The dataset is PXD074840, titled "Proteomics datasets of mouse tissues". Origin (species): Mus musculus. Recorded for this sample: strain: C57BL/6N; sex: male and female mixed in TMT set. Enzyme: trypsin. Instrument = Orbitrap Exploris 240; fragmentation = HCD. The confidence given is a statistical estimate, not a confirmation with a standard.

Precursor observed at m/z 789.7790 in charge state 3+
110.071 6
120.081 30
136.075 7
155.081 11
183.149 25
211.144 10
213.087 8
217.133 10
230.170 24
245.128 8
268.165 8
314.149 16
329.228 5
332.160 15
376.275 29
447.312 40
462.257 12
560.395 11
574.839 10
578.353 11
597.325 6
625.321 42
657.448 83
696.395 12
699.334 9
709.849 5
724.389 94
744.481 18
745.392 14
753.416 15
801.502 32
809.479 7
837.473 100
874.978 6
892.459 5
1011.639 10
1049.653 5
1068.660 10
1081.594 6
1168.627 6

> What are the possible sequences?
#1 (tmt)-TMYVIPFSMGPLGSPLAK(tmt) [confident, 99%]

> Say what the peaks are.
* 120.081 = imm F
* 136.075 = imm Y
* 155.081 = int. GP
* 183.149 = int. IP-CO
* 211.144 = int. IP
* 217.133 = int. PF-CO
* 230.170 = intact tag
* 245.128 = int. PF
* 268.165 = int. GPL
* 314.149 = int. PFS-H2O
* 329.228 = y4²⁺
* 332.160 = int. PFS
* 376.275 = y1
* 447.312 = y2
* 462.257 = b2
* 560.395 = y3
* 597.325 = a3
* 625.321 = b3
* 657.448 = y4
* 696.395 = a4
* 724.389 = b4
* 744.481 = y5
* 801.502 = y6
* 809.479 = a5
* 837.473 = b5
* 1011.639 = y8
* 1068.660 = y9
* 1081.594 = b7
* 1168.627 = b8

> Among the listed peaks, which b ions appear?
b2, b3, b4, b5, b7 and b8.

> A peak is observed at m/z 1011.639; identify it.
That's y8 at m/z 1011.639, in other words the last 8 residues (PLGSPLAK), charge 1+.

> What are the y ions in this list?
y1, y2, y3, y4, y5, y6, y8 and y9.